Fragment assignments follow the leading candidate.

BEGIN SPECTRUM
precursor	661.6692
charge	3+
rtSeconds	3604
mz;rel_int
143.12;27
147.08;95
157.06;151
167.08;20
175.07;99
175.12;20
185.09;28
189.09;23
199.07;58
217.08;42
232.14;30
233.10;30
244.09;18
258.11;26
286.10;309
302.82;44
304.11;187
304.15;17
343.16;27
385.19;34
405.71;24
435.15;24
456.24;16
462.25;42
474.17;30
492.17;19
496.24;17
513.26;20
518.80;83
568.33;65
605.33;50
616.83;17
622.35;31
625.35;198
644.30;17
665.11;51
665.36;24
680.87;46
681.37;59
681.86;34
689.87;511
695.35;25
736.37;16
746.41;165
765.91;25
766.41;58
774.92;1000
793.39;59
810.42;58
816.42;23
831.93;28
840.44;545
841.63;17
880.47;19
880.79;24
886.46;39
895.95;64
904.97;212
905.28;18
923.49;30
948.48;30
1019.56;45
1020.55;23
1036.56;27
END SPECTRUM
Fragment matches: {"175.12": "y1", "232.14": "y2", "622.35": "y5", "810.42": "y7", "405.71": "y7^2", "923.49": "y8", "462.25": "y8^2", "518.80": "y9^2", "568.33": "y10^2", "625.35": "y11^2", "689.87": "y12^2", "746.41": "y13^2", "774.92": "y14^2", "840.44": "y15^2", "904.97": "y16^2", "948.48": "y17^2", "175.07": "b2", "304.11": "b3", "435.15": "b4", "492.17": "b5", "605.33": "y5-NH3", "736.37": "y6-NH3", "793.39": "y7-NH3", "1019.56": "y9-NH3", "616.83": "y11-NH3^2", "680.87": "y12-H2O^2", "681.37": "y12-NH3^2", "765.91": "y14-H2O^2", "766.41": "y14-NH3^2", "831.93": "y15-NH3^2", "157.06": "b2-H2O", "286.10": "b3-H2O", "474.17": "b5-H2O", "147.08": "a2", "189.09": "internal SE-CO", "199.07": "internal SE-H2O", "217.08": "internal SE", "244.09": "internal EN", "343.16": "internal ENV", "456.24": "internal IENV"}
Hits:
  SSEMGIENVILGMPHRGR, 99%
Precursor error: +1.6 ppm | Matched intensity: 87% | Bonds covered: 14 of 17 | Species: Mus musculus | Observed mass: 1981.986 Da | Stretches of unproven order: G12-M13, P14-R16

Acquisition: Sample species: Mus musculus. Sample conditions: strain: NRAS-mutated mouse melanoma cells; material: cultured melanoma cells; medium: HAM F-12 with 10% fetal bovine serum; extract: anti-ARAF immunoprecipitation, on-bead tryptic digest. Protein cleavage by trypsin. Fragment spectra were generated by HCD and measured on Q Exactive HF-X.